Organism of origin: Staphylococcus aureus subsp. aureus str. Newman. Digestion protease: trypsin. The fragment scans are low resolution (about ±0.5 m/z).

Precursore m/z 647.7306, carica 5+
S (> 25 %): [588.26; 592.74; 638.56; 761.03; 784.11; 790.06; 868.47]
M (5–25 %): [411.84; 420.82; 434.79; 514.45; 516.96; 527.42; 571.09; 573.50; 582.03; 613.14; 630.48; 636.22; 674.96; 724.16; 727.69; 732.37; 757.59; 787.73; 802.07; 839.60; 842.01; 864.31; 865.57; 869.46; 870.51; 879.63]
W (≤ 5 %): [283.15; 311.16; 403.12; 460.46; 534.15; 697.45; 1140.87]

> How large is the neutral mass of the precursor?
Result 3233.617 Da; calc: (m/z − 1.00728) × 5.

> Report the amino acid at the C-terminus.
That is arginine (R).

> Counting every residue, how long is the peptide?
Length: 28 residues.

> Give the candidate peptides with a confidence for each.
YFTKNDVPTFAIC[+57.0215]HGPQILIDTDDLKGR (0.99)

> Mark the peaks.
790.06 y21+++
588.26 y5
868.47 b7
674.96 y18+++
757.59 y20+++
869.46 b7 isotope
636.22 b5-H2O
514.45 y14+++
516.96 y9++
573.50 y10++
434.79 b7++
283.15 a2
311.16 b2
460.46 y8++
697.45 b18+++

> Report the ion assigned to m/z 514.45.
m/z: 514.45 | Ion: y14+++ | Description: the last 14 residues (GPQILIDTDDLKGR), charge 3+